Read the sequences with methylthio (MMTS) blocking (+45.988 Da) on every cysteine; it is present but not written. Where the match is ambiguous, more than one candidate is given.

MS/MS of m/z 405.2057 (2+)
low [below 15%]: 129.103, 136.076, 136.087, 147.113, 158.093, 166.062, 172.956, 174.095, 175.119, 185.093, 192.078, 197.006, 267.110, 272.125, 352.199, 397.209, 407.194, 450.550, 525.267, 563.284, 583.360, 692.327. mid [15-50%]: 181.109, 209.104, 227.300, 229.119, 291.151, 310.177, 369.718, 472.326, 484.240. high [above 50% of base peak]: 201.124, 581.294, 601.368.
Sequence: VEPSSYK, secure
Monoisotopic mass: 808.3967 Da
Error: +0.2 ppm
Matched intensity: 52%
Order taken from the database: V1-E2
Explained peaks: 581.294 is y5 | 201.124 is a2 | 291.151 is y5^2 | 229.119 is b2 | 484.240 is y4 | 310.177 is y2 | 397.209 is y3 | 692.327 is y6-H2O | 147.113 is y1 | 129.103 is y1-H2O | 136.076 is imm. Y | 563.284 is y5-H2O | 272.125 is PSS internal | 185.093 is PS internal

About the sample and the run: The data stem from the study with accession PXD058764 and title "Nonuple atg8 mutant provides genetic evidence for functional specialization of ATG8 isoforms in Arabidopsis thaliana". The specimen is from Arabidopsis thaliana. Sample conditions: strain: Col-0; material: seedlings, 7-day-old; extract: streptavidin pull-down of biotinylated proteins, on-bead trypsin digest. Digest: trypsin. Spectra from Orbitrap Exploris 480, fragmentation method HCD.